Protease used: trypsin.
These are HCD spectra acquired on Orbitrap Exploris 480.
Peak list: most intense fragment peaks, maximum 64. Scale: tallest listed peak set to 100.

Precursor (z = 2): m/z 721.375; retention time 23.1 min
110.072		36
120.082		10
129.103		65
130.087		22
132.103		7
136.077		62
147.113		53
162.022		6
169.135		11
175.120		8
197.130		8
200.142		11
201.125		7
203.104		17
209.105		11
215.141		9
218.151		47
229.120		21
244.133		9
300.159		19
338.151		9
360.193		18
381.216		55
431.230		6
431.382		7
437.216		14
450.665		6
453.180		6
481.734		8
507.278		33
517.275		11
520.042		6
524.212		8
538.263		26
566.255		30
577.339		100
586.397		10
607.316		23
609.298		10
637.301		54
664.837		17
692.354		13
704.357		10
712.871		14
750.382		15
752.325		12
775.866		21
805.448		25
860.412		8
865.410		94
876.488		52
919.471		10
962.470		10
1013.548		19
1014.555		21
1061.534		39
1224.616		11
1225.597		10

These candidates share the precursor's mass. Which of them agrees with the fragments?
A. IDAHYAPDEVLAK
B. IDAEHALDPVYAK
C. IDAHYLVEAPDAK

Pick B, IDAEHALDPVYAK. The matched b and y ions number 7 for A, 20 for B and 7 for C.

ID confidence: confident
Interpreted peaks:
Imm-H 110.072
y1-H2O 129.103
y1-NH3 130.087
Imm-Y 136.077
y1 147.113
int. PV-CO 169.135
int. PV 197.130
y2-H2O 200.142
a2 201.125
int. HA 209.105
y2 218.151
b2 229.120
b3 300.159
int. AEH 338.151
int. PVY 360.193
y3 381.216
int. PVYA 431.230
int. HALD 437.216
b9^2+ 481.734
y9^2+ 507.278
a5 538.263
b5 566.255
y5 577.339
y11^2+ 607.316
b6 637.301
y12^2+ 664.837
y6 692.354
parent-NH3^2+ 712.871
b7 750.382
y7 805.448
b8 865.410
y8 876.488
b9 962.470
y9 1013.548
y9 iso1 1014.555
b10 1061.534
b11 1224.616